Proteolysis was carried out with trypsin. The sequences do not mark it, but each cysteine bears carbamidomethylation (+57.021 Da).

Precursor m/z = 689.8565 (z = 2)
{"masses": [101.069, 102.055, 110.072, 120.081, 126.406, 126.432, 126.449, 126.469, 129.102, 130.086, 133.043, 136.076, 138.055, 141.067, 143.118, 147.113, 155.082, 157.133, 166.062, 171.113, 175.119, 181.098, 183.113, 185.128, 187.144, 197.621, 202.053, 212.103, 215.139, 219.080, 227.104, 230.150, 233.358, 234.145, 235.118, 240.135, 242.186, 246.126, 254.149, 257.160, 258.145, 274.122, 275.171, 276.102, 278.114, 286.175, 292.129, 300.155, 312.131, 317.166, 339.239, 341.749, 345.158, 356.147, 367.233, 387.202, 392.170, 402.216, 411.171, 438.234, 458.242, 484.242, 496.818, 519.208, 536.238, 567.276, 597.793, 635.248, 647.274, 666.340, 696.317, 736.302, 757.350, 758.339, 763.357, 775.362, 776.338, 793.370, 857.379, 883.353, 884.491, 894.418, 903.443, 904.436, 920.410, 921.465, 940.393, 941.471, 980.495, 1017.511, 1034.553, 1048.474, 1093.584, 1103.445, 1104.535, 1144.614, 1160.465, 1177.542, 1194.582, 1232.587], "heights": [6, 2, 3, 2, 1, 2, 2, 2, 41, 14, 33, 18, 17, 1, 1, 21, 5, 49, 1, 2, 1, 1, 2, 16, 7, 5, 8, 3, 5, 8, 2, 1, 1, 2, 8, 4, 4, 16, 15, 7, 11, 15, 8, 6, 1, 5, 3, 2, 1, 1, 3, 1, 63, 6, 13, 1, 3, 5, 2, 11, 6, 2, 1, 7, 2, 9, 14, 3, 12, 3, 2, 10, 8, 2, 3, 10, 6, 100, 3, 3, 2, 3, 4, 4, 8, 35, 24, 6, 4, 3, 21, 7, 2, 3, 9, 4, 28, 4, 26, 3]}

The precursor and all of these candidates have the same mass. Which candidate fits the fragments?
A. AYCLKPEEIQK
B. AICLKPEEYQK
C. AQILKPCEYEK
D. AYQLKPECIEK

The answer is B.

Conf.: confident
Annotated peaks: {"Imm-Q": 101.069, "Imm-E": 102.055, "y1-H2O": 129.102, "y1-NH3": 130.086, "Imm-C(cam)": 133.043, "Imm-Y": 136.076, "y1": 147.113, "a2": 157.133, "b2": 185.128, "internal-PE": 227.104, "internal-LK": 242.186, "internal-IC-CO": 246.126, "y2-H2O": 257.160, "y2-NH3": 258.145, "internal-IC": 274.122, "y2": 275.171, "internal-YQ": 292.129, "a3": 317.166, "internal-LKP": 339.239, "b3": 345.158, "internal-PEE": 356.147, "internal-CLK": 402.216, "y3": 438.234, "b4": 458.242, "internal-KPEE": 484.242, "internal-PEEY": 519.208, "y4": 567.276, "y9^2": 597.793, "y5": 696.317, "y6-H2O": 775.362, "y6-NH3": 776.338, "y6": 793.370, "y7-NH3": 904.436, "y7": 921.465, "b8": 941.471, "y8": 1034.553, "b9": 1104.535, "y9": 1194.582, "b10": 1232.587}